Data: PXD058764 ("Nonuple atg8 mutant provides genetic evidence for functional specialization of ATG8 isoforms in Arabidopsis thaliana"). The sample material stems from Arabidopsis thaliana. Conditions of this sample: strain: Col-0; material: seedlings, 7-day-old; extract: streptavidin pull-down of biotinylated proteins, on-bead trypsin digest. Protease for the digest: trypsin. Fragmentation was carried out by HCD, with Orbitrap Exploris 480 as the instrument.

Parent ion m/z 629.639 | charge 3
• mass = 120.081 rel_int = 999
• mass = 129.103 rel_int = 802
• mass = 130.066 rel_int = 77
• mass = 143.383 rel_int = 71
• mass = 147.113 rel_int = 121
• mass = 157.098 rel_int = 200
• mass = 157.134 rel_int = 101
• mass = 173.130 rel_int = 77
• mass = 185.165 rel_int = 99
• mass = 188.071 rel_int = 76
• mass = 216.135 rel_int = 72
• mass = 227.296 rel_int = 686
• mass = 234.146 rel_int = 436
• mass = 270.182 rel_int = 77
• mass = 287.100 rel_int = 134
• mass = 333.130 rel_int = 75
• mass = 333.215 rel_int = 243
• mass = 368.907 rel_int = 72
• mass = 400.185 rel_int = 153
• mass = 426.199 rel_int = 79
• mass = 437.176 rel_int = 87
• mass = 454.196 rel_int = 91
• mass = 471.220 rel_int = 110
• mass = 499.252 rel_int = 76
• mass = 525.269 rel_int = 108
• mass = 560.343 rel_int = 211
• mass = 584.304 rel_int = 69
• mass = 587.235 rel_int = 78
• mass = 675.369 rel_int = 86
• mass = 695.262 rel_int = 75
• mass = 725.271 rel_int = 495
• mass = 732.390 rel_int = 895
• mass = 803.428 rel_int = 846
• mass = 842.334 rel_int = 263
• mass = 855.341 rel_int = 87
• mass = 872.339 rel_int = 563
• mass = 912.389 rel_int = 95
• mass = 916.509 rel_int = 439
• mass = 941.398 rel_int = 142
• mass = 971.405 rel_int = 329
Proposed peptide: GVLSVSEFVLAGDNLVSK with an iron(III) ion in place of three protons (+52.911 Da) (unlocalised) - very likely, 90%
Neutral mass: 1885.895 Da
What each peak is: 120.08 imm. F, 732.39 y7, 803.43 y8, 129.10 a2, 872.34 b8, 725.27 b7, 916.51 y9, 234.15 y2, 971.41 b9, 333.22 y3, 560.34 y5, 157.10 b2, 400.19 GDNL internal, 287.10 GDN internal, 147.11 y1, 675.37 y6, 270.18 b3, 216.14 y2-H2O